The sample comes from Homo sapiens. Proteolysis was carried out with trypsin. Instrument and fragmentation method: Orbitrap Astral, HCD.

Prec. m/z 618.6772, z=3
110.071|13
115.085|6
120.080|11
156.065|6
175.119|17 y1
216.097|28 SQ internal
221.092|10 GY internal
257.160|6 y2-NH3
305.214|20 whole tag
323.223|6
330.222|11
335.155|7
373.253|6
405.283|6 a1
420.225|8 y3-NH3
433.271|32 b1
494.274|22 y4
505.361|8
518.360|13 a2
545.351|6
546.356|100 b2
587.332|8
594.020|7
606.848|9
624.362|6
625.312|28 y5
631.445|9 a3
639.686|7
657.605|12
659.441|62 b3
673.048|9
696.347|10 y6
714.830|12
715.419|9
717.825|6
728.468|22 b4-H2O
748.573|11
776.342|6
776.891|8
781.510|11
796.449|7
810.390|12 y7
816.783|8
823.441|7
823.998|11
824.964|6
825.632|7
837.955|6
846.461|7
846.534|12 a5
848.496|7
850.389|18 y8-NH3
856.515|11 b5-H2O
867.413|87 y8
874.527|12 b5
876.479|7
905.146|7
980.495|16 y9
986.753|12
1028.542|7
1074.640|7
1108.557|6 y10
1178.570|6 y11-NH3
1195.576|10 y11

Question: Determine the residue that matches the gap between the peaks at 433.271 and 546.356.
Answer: They sit 113.085 apart, and that matches leucine or isoleucine (L/I) (residue mass 113.084).

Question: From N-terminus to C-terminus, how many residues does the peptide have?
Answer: 14 residues in total.

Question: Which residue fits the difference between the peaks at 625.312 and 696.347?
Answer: With a residue mass of 71.037, alanine (A) matches the gap of 71.035.

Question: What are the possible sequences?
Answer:
- [TMTpro]-QLISQIGNAMGYVR	0.99